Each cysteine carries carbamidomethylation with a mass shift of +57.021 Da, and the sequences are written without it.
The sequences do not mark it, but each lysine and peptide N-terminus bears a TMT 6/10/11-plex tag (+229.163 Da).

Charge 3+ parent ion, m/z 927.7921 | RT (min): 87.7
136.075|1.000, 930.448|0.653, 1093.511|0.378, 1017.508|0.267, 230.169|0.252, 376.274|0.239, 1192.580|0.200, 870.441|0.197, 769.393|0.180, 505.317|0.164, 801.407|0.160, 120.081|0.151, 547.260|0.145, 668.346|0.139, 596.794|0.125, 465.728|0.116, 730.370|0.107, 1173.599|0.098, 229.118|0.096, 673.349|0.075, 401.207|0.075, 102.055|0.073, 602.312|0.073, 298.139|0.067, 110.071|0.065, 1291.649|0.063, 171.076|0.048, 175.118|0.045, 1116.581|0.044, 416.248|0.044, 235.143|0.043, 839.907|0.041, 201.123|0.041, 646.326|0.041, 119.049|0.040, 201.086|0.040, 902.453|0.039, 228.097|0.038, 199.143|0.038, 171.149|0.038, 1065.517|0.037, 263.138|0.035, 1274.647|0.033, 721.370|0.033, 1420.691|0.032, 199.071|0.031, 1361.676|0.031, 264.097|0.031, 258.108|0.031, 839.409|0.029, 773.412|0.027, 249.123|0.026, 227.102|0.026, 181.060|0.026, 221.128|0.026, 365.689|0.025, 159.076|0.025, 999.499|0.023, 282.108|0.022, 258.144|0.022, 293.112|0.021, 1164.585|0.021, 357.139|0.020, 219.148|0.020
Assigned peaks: {"immonium E": 102.055, "immonium F": 120.081, "immonium Y": 136.075, "internal TG": 159.076, "internal VV-28": 171.149, "internal VV": 199.143, "internal EA": 201.086, "internal VE-28": 201.123, "internal FT-28": 221.128, "internal VE": 229.118, "tag ion": 230.169, "internal YV-28": 235.143, "internal FT": 249.123, "internal GEA": 258.108, "internal TGV": 258.144, "internal YV": 263.138, "internal EY": 293.112, "y1": 376.274, "b1": 416.248, "y2": 505.317, "b3": 602.312, "y3": 668.346, "b4": 673.349, "b5": 730.370, "y4": 769.393, "a6": 773.412, "b6": 801.407, "y5": 870.441, "a7": 902.453, "b7": 930.448, "y6-18": 999.499, "y6": 1017.508, "a8": 1065.517, "b8": 1093.511, "y7": 1116.581, "a9": 1164.585, "y8": 1173.599, "b9": 1192.580, "y9": 1274.647, "b10": 1291.649, "y10": 1361.676, "b11": 1420.691}
Proposed peptide: WGEAGAEYVVESTGVFTTM[+31.9898]EK (90%)
Modified residues: dioxidation on M19
Precursor error: -2.7 ppm
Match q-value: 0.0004
Neutral mass: 2780.354 Da
Order taken from the database: G2-E3

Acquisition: The sample was prepared from Mus musculus. Sample details: material: CD4+ T cell blasts; extract: streptavidin affinity purification; mixed: p110δ-AviTag vs control pull-down, unstimulated vs TCR-stimulated. Digestion: trypsin. MS2 spectra: HCD, acquired on Q Exactive Plus.